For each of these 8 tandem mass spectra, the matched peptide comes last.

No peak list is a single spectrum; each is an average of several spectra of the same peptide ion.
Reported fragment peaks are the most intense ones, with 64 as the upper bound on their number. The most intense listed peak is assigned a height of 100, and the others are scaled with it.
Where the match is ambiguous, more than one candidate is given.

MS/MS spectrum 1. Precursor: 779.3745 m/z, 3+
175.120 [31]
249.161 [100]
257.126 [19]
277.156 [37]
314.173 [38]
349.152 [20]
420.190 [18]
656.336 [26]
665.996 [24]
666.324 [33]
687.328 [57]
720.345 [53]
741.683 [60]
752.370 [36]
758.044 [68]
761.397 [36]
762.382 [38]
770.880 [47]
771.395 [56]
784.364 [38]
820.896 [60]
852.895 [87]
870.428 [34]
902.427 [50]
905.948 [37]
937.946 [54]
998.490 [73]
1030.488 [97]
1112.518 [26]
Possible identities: {"IYGQAVHFVNTRDDM[+15.9949]PEATR": "90%"}
Intensity explained: 74%
Backbone bonds with an ion: 7 of 19
Species: Escherichia coli
Matched peaks: y1+ (175.12), a2+ (249.16), GQA internal (257.13), b2+ (277.16), YGQ internal (349.15), YGQA internal (420.19), y6-CH4SO+ (656.34), y18+++ (687.33), y19+++ (741.68), b7-NH3+ (752.37), parent-CH4SO+++ (758.04), y13++ (784.36), y14-CH4SO++ (820.90), y14++ (852.90), y15-CH4SO++ (870.43), y15++ (902.43), y16-CH4SO++ (905.95), y16++ (937.95), y18-CH4SO++ (998.49), y18++ (1030.49)

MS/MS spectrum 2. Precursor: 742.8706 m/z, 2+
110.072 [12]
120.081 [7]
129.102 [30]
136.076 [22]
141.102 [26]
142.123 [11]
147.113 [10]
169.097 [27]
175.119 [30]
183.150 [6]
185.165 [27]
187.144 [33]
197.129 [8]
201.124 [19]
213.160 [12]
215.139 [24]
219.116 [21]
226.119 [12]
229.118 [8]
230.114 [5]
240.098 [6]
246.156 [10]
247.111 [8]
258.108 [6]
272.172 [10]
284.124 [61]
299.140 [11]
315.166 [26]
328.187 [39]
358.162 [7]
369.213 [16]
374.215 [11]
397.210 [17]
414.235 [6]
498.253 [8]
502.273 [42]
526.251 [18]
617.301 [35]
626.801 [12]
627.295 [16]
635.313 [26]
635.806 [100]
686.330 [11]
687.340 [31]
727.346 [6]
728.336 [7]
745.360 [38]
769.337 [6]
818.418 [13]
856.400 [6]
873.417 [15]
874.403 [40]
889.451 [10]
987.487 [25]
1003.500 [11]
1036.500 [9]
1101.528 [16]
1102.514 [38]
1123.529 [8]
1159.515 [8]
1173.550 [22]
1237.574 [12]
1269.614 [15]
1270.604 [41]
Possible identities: {"ITPADLEQN[+0.9840]QQAR": "99%"}
Intensity explained: 62%
Backbone bonds with an ion: 12 of 12
Species: Escherichia coli
Matched peaks: PA-CO internal (141.10), PA internal (169.10), y1+ (175.12), a2+ (187.14), b2-H2O+ (197.13), DL-CO internal (201.12), b2+ (215.14), DL internal (229.12), EQ-CO internal (230.11), EQ-H2O internal (240.10), y2+ (246.16), EQ internal (258.11), PAD internal (284.12), DLE internal (358.16), y3+ (374.22), PADL internal (397.21), b5+ (498.25), y4+ (502.27), PADLE internal (526.25), y5+ (617.30), y11-H2O++ (626.80), y11-NH3++ (627.30), y11++ (635.81), y12++ (686.33), y6-NH3+ (728.34), y6+ (745.36), y7-H2O+ (856.40), y7+ (874.40), y8+ (987.49), y9+ (1102.51), y10+ (1173.55), y11+ (1270.60)

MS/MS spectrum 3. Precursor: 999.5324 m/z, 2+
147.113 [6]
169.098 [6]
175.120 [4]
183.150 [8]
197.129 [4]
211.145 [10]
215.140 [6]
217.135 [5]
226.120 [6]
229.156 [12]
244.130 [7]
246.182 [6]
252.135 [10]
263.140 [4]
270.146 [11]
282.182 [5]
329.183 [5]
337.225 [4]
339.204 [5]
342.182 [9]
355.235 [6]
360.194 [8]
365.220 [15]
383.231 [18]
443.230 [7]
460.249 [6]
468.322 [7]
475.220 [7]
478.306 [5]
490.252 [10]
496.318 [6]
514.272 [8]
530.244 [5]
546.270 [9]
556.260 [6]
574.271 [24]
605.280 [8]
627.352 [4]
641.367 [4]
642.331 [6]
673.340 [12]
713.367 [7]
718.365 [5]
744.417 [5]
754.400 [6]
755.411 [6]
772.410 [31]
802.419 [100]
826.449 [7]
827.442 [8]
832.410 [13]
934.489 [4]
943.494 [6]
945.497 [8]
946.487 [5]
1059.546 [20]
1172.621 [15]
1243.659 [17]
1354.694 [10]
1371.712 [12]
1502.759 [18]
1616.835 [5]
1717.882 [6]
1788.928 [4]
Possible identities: {"IPATLMQALNLNIDDEVK": "99%"}
Intensity explained: 49%
Backbone bonds with an ion: 15 of 17
Species: Escherichia coli
Matched peaks: y1+ (147.11), a2+ (183.15), b2+ (211.15), y2-NH3+ (229.16), y2+ (246.18), PAT-H2O internal (252.14), PAT internal (270.15), b3+ (282.18), NLN internal (342.18), a4+ (355.24), b4-H2O+ (365.22), b4+ (383.23), a5+ (468.32), b5-H2O+ (478.31), y4+ (490.25), b5+ (496.32), PATLM internal (514.27), y5+ (605.28), b6+ (627.35), PATLMQ internal (642.33), y6+ (718.37), b7+ (755.41), b8+ (826.45), y7+ (832.41), y17-NH3++ (934.49), y8+ (945.50), y8+ isotope (946.49), y9+ (1059.55), y10+ (1172.62), y11+ (1243.66), y12-NH3+ (1354.69), y12+ (1371.71), y13+ (1502.76)

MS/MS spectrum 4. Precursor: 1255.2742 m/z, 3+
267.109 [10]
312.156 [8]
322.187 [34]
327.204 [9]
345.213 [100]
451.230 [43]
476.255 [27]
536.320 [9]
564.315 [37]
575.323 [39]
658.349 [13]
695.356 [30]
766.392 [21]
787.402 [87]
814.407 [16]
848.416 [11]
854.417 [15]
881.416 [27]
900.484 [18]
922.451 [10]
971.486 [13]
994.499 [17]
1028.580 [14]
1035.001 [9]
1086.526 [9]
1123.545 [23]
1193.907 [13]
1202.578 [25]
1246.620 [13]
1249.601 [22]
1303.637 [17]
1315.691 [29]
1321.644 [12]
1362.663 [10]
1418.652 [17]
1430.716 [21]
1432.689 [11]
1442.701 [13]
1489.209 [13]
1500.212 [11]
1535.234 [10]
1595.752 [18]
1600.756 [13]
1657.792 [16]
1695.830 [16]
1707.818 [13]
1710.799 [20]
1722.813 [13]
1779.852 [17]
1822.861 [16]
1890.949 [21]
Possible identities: {"IAHELMADLEKETVDFVDNYDGTEKIPDVMPTK": "99%"}
Intensity explained: 75%
Backbone bonds with an ion: 20 of 32
Species: Escherichia coli
Matched peaks: HE internal (267.11), PDV internal (312.16), b3+ (322.19), y3-H2O+ (327.20), y3+ (345.21), b4+ (451.23), y4+ (476.26), a5+ (536.32), b5+ (564.32), y5+ (575.32), y12++ (658.35), b6+ (695.36), b7+ (766.39), y7+ (787.40), b15++ (848.42), y15++ (854.42), b8+ (881.42), y8+ (900.48), b17++ (971.49), b9+ (994.50), y9+ (1028.58), y18++ (1035.00), b10+ (1123.55), y31+++ (1193.91), parent-NH3+++ (1249.60), y12+ (1315.69), b12-H2O+ (1362.66), y13+ (1430.72), b26++ (1489.21), y27++ (1535.23), y28++ (1600.76), b15+ (1695.83), y15+ (1707.82), y16+ (1822.86)

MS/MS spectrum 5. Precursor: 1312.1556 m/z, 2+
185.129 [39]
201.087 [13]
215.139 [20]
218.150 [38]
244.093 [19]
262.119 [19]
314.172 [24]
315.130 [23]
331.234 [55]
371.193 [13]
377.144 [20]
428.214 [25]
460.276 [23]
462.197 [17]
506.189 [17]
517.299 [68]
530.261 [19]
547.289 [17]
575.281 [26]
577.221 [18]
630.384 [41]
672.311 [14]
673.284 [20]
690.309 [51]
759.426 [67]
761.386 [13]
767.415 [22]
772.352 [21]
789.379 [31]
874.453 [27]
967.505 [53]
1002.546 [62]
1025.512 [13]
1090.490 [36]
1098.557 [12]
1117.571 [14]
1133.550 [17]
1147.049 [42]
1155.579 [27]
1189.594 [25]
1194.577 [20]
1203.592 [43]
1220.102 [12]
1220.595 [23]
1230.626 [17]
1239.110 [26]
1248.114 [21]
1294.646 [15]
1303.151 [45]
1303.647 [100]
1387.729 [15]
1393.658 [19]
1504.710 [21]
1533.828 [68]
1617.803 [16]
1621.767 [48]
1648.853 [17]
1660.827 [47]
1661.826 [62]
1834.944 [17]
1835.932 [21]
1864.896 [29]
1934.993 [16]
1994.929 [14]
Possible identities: {"IAENFDVWDFRLDKDELGEIAK": "99%"}
Intensity explained: 80%
Backbone bonds with an ion: 19 of 21
Species: Escherichia coli
Matched peaks: b2+ (185.13), AE internal (201.09), y2+ (218.15), EN internal (244.09), NF internal (262.12), b3+ (314.17), AEN internal (315.13), y3+ (331.23), GEIA internal (371.19), NFD internal (377.14), b4+ (428.21), y4+ (460.28), AENF internal (462.20), ENFD internal (506.19), y5+ (517.30), a5+ (547.29), b5+ (575.28), y6+ (630.38), b6-NH3+ (673.28), b6+ (690.31), y7+ (759.43), a7+ (761.39), y13++ (767.42), b7-NH3+ (772.35), b7+ (789.38), y8+ (874.45), y16++ (967.51), y9+ (1002.55), b9+ (1090.49), y18++ (1098.56), y10+ (1117.57), b19++ (1147.05), y19++ (1155.58), b20-H2O++ (1194.58), b20++ (1203.59), y20++ (1220.10), y20++ isotope (1220.60), b21++ (1239.11), parent-H2O++ (1303.15), parent-NH3++ (1303.65), b11+ (1393.66), y13+ (1533.83), b13+ (1621.77), y14+ (1648.85), y15+ (1834.94), y15+ isotope (1835.93), b15+ (1864.90)

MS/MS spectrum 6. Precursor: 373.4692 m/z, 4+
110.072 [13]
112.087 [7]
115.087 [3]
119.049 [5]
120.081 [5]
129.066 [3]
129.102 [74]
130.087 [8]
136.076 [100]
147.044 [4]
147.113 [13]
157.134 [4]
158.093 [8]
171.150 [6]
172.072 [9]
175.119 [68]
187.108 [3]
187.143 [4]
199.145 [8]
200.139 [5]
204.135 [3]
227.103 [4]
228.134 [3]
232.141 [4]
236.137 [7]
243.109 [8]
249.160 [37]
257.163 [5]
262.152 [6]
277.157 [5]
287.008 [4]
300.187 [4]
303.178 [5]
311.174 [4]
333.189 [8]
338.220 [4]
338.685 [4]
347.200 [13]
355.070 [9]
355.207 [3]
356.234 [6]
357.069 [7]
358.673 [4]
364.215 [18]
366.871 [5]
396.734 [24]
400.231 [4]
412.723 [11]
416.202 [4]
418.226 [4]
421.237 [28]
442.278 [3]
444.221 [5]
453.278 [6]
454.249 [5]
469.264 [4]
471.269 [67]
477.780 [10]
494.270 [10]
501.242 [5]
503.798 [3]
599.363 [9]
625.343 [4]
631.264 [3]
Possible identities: {"IKQDTIVHRPQR": "99%"}
Intensity explained: 22%
Backbone bonds with an ion: 8 of 11
Species: Escherichia coli
Matched peaks: immonium H (110.07), immonium R-NH3 (112.09), y1-NH3+ (158.09), y1+ (175.12), y2+ (303.18), y5-NH3++ (338.69), y5++ (347.20), y6++ (396.73), y3+ (400.23), y7++ (453.28), y8++ (503.80), y10++ (625.34)

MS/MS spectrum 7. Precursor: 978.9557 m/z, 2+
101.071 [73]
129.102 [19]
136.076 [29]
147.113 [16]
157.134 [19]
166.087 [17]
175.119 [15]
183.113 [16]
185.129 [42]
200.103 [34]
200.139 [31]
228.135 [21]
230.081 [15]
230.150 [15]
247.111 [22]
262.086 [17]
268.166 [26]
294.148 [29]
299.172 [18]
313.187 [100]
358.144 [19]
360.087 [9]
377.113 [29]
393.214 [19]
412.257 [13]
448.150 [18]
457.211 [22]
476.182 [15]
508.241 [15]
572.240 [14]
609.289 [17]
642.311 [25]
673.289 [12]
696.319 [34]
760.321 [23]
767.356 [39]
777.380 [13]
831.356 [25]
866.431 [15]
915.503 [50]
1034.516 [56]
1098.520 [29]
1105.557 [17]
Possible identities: {"IAQVM[+15.9949]NDAPAVASTDYM[+15.9949]K": "99%"}
Intensity explained: 72%
Backbone bonds with an ion: 11 of 17
Species: Escherichia coli
Matched peaks: immonium Q (101.07), y1-H2O+ (129.10), immonium Y (136.08), y1+ (147.11), a2+ (157.13), b2+ (185.13), y2-CH4SO+ (230.15), PAV internal (268.17), y2+ (294.15), AQV internal (299.17), b3+ (313.19), M[+15.9949]ND internal (377.11), y3-CH4SO+ (393.21), b4+ (412.26), M[+15.9949]NDA internal (448.15), y3+ (457.21), VM[+15.9949]ND internal (476.18), y4-CH4SO+ (508.24), y4+ (572.24), y5-CH4SO+ (609.29), y5+ (673.29), y6-CH4SO+ (696.32), y6+ (760.32), y7-CH4SO+ (767.36), y7+ (831.36), y8-CH4SO+ (866.43), y10-CH4SO+ (1034.52), y10+ (1098.52), y11-CH4SO+ (1105.56)

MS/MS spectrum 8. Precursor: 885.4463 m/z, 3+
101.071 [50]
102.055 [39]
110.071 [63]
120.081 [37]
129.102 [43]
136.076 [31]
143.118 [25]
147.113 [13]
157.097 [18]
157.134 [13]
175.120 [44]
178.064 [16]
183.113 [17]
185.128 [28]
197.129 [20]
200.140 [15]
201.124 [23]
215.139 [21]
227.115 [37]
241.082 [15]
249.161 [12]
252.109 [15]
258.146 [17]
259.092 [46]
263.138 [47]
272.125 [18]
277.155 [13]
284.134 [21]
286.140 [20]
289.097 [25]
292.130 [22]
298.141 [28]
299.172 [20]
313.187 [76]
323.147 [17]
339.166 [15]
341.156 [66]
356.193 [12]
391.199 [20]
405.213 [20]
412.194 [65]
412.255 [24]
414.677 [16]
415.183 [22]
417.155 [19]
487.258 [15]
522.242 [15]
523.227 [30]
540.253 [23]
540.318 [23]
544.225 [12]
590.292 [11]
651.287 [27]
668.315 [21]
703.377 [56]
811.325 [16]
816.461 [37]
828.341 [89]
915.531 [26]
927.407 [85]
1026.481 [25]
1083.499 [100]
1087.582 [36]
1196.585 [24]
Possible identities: {"IAQVQYLVDGLEEIGVVC[+57.0215]QQAGGHA": "99%"}
Intensity explained: 79%
Backbone bonds with an ion: 19 of 24
Species: Escherichia coli
Matched peaks: immonium Q (101.07), immonium E (102.06), immonium H (110.07), GV-CO internal (129.10), immonium Y (136.08), GV internal (157.10), a2+ (157.13), b2+ (185.13), y2+ (227.12), EE-H2O internal (241.08), YL-CO internal (249.16), GGH internal (252.11), EE internal (259.09), VDG internal (272.13), YL internal (277.16), y3+ (284.13), DGL internal (286.14), C[+57.0215]Q internal (289.10), QY internal (292.13), AQV internal (299.17), b3+ (313.19), y4-H2O+ (323.15), y4+ (341.16), QVQ internal (356.19), VQY internal (391.20), QYL internal (405.21), y5+ (412.19), b4+ (412.26), y8++ (414.68), DGLE internal (415.18), C[+57.0215]QQ internal (417.16), y6-NH3+ (523.23), y6+ (540.25), b5+ (540.32), y7-NH3+ (651.29), y7+ (668.32), b6+ (703.38), b7+ (816.46), y8+ (828.34), b8+ (915.53), y9+ (927.41), y10+ (1026.48), y11+ (1083.50), b10+ (1087.58), y12+ (1196.59)

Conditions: The sample is from Escherichia coli. Fragmentation by HCD.